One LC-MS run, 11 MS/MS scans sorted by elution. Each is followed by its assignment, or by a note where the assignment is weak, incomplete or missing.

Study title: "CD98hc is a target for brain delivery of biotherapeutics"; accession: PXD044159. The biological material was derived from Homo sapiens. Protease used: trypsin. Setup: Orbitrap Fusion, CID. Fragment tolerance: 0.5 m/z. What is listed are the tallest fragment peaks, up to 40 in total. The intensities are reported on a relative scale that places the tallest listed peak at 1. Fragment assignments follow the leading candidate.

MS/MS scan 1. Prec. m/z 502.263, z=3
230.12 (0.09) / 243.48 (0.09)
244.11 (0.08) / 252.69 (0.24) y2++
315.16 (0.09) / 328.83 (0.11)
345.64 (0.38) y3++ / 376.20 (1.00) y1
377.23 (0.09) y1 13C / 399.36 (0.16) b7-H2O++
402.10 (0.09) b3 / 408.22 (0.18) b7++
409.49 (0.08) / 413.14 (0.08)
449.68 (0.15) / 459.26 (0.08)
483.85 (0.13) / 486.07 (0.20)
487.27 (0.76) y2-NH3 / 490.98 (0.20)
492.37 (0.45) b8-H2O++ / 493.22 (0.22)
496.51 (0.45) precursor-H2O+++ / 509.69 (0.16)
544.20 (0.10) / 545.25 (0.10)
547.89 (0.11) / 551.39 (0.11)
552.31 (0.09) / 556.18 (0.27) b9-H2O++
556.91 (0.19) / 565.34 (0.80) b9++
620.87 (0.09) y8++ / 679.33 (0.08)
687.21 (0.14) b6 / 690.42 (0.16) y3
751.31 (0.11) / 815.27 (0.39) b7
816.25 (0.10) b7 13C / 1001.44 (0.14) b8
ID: TYHVGEQWQK(+229.16), probability 0.99
PTMs: a TMT 6/10/11-plex tag on K10
Bonds covered: 6 of 9
Protein match: Fibronectin (FN1, P02751)
Location: 2392-2401
Precursor neutral mass: 1503.767 Da

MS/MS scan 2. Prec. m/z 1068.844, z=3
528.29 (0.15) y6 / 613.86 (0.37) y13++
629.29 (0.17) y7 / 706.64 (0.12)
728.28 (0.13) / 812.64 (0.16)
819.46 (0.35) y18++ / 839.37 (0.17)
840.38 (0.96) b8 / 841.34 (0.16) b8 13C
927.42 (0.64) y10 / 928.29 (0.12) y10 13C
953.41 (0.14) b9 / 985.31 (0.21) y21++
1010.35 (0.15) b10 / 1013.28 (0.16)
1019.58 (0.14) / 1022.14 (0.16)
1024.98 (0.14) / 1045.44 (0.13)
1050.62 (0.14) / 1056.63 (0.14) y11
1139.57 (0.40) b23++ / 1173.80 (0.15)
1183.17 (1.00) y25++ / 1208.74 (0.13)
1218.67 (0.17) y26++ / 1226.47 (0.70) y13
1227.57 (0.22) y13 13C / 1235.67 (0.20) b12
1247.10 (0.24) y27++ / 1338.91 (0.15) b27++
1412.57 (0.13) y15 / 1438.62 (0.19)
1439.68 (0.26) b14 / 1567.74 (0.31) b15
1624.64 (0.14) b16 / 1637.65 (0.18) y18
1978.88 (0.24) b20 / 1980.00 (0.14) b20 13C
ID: (+229.16)-GP(+15.99)P(+15.99)GAAGAP(+15.99)GPQGFQGPAGEP(+15.99)GEP(+15.99)GQTGPAGAR, probability 0.35 / other, probability 0.65
Precursor neutral mass: 3203.510 Da

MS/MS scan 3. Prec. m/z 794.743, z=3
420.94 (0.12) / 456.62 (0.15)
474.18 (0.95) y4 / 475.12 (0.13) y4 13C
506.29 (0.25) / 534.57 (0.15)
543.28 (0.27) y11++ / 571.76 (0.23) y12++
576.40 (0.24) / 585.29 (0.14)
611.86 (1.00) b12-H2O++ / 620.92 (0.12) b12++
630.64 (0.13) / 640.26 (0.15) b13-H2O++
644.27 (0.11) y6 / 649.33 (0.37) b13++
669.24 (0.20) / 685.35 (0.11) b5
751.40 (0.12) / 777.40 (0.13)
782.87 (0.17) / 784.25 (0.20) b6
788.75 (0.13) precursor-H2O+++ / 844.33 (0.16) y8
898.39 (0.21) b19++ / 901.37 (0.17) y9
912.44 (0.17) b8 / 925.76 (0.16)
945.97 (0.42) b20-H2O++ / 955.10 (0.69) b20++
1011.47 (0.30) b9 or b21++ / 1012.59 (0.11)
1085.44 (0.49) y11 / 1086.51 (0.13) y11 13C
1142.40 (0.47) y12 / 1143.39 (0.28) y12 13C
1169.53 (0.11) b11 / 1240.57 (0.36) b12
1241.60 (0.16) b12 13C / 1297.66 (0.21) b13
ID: (+229.16)-GEP(+15.99)GVVGAVGTAGPSGP(+15.99)SGLP(+15.99)GER, probability 0.40 / other, probability 0.60
Precursor neutral mass: 2381.207 Da

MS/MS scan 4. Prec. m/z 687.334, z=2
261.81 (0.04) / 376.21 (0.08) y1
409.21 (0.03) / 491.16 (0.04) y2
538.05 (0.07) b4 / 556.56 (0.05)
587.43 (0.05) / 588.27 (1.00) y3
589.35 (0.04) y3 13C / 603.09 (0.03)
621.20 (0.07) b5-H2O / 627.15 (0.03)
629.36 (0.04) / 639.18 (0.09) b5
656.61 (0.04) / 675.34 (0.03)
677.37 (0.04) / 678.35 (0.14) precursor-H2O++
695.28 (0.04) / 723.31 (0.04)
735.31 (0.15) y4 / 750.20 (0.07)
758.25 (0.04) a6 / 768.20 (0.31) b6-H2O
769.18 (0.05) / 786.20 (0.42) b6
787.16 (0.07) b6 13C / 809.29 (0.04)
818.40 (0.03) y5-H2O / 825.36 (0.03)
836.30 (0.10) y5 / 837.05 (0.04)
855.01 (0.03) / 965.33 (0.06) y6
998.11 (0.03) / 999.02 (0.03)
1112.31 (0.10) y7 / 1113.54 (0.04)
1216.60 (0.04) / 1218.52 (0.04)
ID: TC(+57.02)FETFPDK(+229.16), probability 0.99
PTMs: carbamidomethylation on C2 and a TMT 6/10/11-plex tag on K9
Bonds covered: 7 of 8
Protein match: Glycogen phosphorylase, brain form (PYGB, P11216)
Location: 325-333
Precursor neutral mass: 1372.653 Da

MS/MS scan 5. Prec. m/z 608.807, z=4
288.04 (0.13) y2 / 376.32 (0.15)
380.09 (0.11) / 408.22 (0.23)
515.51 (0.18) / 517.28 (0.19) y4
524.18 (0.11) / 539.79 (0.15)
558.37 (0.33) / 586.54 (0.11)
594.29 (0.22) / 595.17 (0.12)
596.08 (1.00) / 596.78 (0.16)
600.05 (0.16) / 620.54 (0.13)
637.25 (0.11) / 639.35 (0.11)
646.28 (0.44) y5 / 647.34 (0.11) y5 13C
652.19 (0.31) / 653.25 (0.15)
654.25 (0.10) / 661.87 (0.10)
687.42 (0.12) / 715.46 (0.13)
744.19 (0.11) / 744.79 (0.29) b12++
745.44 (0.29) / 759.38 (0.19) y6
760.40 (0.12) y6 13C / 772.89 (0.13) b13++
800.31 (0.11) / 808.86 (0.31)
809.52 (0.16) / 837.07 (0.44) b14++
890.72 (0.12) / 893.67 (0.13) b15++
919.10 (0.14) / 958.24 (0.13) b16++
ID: (+229.16)-HSAEVAGYQDSIGQLENDLR picked at isotope +1, probability 0.90
PTMs: a TMT 6/10/11-plex tag on the N-terminus
Bonds covered: 6 of 19
Protein match: Alpha-internexin (INA, Q16352)
Location: 347-366
Precursor neutral mass: 2431.199 Da (M+1 peak)

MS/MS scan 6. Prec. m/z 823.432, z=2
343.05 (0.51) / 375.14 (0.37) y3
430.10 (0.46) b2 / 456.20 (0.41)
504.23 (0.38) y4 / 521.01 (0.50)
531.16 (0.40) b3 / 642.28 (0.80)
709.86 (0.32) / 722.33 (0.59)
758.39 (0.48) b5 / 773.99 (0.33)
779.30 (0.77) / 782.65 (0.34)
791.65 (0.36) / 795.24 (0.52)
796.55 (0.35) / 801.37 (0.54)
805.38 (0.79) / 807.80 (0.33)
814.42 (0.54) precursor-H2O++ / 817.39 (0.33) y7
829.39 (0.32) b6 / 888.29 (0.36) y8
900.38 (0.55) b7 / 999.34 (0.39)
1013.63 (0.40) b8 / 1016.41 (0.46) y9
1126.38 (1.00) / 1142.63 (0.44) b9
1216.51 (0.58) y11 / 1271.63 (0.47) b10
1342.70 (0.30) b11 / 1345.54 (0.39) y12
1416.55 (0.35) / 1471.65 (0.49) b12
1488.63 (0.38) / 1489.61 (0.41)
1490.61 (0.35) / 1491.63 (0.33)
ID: (+229.16)-AETVQAALEEAQ(+0.98)R, probability 0.99
PTMs: a TMT 6/10/11-plex tag on the N-terminus and deamidation on Q12
Bonds covered: 12 of 12
Protein match: Laminin subunit beta-2 (LAMB2, P55268)
Location: 1604-1616
Precursor neutral mass: 1644.849 Da

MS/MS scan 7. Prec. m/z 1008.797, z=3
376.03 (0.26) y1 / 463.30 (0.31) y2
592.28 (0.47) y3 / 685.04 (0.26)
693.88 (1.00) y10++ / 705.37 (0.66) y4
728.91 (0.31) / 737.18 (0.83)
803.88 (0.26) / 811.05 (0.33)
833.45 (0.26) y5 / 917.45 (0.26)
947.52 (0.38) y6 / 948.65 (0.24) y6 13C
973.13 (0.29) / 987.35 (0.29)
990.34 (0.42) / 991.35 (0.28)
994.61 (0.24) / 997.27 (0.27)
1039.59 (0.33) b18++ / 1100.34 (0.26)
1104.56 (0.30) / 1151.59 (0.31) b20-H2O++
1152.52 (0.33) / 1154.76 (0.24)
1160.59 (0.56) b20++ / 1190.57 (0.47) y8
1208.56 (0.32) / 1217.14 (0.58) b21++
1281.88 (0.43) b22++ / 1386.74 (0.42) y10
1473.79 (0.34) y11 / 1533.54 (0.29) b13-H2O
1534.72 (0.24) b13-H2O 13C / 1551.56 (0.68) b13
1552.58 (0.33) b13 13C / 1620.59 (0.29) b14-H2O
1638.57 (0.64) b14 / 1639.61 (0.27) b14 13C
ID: DSGQWHYFDDNSVSPVNENQIESK(+229.16), probability 0.90
PTMs: a TMT 6/10/11-plex tag on K24
Bonds covered: 9 of 23
Protein match: Ubiquitin carboxyl-terminal hydrolase 11 (USP11, P51784)
Location: 897-920
Precursor neutral mass: 3023.369 Da

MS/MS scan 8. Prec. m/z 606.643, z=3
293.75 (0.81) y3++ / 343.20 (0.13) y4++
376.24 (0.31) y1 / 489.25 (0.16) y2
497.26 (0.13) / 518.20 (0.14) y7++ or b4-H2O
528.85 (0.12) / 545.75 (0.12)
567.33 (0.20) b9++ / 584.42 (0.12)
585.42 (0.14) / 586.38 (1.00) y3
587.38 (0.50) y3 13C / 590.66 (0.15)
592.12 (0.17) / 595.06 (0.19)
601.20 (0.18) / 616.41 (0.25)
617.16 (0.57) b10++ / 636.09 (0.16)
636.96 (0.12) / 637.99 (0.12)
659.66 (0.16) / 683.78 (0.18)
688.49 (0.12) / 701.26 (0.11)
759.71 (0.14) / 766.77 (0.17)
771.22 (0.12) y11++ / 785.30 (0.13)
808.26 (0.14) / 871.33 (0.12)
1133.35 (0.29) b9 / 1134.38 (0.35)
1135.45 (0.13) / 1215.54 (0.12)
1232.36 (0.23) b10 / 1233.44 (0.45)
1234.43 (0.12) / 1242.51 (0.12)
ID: YNEETFGYEVPIK(+229.16), probability 0.99
PTMs: a TMT 6/10/11-plex tag on K13
Bonds covered: 5 of 12
Protein match: Malectin (MLEC, Q14165)
Location: 104-116
Precursor neutral mass: 1816.907 Da

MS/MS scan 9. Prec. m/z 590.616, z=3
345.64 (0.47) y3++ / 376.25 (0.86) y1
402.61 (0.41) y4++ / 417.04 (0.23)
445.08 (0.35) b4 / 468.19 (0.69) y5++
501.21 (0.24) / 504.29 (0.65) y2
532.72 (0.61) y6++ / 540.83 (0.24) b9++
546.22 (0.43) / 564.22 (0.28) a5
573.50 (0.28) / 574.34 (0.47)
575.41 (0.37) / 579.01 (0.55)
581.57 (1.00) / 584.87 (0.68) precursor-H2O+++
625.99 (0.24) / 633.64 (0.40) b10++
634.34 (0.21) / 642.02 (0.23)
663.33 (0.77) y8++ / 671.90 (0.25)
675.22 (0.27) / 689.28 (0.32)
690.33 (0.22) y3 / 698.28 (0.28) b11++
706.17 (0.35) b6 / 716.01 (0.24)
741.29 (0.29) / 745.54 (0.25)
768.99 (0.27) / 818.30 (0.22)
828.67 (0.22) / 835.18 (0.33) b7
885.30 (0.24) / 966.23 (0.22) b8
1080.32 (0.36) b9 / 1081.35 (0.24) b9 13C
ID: SEDLFNEMNWQK(+229.16), probability 0.99
PTMs: a TMT 6/10/11-plex tag on K12
Bonds covered: 7 of 11
Protein match: Inositol 1,4,5-trisphosphate-gated calcium channel ITPR1 (ITPR1, Q14643)
Location: 2255-2266
Precursor neutral mass: 1768.826 Da

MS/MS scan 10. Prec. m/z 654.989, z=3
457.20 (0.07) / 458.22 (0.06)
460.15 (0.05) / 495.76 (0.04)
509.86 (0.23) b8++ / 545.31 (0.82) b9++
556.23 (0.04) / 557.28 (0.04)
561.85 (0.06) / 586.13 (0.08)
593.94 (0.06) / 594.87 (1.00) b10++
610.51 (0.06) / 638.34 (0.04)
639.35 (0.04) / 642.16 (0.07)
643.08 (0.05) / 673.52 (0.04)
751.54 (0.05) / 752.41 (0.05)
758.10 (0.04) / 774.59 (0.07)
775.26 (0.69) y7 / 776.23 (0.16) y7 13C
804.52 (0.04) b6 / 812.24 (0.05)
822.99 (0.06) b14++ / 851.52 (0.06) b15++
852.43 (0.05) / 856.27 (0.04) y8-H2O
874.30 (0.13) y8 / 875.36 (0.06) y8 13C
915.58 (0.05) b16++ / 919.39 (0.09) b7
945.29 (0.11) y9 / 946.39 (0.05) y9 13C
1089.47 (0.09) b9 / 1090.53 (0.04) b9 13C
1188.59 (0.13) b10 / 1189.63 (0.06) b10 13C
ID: (+229.16)-VSGISMDVAVPEETGQD, probability 0.90
PTMs: a TMT 6/10/11-plex tag on the N-terminus
Bonds covered: 8 of 16
Protein match: Basement membrane-specific heparan sulfate proteoglycan core protein (HSPG2, P98160)
Location: 1102-1118
Precursor neutral mass: 1961.945 Da

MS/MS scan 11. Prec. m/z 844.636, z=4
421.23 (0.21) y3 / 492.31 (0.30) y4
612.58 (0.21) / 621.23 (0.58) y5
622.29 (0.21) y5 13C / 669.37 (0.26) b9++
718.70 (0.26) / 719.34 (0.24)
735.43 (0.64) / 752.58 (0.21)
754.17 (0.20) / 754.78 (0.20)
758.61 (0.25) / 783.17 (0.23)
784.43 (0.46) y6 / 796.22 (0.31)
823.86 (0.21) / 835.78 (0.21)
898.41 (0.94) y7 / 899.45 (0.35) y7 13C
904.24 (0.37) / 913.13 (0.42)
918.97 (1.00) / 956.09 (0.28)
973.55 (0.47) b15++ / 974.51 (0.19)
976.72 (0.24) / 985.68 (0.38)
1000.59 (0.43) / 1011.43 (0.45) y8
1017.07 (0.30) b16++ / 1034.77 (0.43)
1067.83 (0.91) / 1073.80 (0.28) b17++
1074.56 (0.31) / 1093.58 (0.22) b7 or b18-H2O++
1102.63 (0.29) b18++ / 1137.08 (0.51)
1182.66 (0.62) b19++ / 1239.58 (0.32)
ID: (+229.16)-M(+15.99)TEEEVEMLVAGHEDSNGC(+57.02)INYEAFVR picked at isotope +1, probability 0.60 / (+229.16)-MTEEEVEM(+15.99)LVAGHEDSNGC(+57.02)INYEAFVR picked at isotope +1, probability 0.30 / other, probability 0.10
Protein match: Myosin light polypeptide 6 (MYL6, P60660)
Location: 120-146
Precursor neutral mass: 3374.515 Da (M+1 peak)